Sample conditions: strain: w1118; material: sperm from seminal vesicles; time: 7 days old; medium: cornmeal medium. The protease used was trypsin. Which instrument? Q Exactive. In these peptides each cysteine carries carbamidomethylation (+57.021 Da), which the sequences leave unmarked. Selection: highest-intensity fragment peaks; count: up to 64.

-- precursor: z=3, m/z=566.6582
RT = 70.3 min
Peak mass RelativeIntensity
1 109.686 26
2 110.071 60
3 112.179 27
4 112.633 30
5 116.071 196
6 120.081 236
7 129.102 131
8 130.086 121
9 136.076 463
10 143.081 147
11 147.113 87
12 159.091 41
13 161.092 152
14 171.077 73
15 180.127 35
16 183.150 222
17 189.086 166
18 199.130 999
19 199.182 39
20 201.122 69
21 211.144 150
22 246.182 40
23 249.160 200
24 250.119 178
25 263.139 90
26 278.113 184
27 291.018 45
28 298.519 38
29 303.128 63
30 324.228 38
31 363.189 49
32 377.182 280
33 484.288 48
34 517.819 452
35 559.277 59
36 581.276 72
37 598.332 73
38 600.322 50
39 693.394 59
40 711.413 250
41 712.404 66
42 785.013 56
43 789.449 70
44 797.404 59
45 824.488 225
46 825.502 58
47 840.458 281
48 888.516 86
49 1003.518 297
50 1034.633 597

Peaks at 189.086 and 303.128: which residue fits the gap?
gap=114.042; residue=asparagine (N); residue mass=114.043

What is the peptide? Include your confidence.
* STNYVVPLLLNTHVK: 99%

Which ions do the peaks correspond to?
110.071: imm. H
129.102: y1-H2O
130.086: y1-NH3
136.076: imm. Y
147.113: y1
161.092: a2
171.077: b2-H2O
189.086: b2
246.182: y2
303.128: b3
324.228: internal PLL
377.182: internal NYV
484.288: y4
517.819: y9²⁺
598.332: y5
693.394: y6-H2O
711.413: y6
824.488: y7
1034.633: y9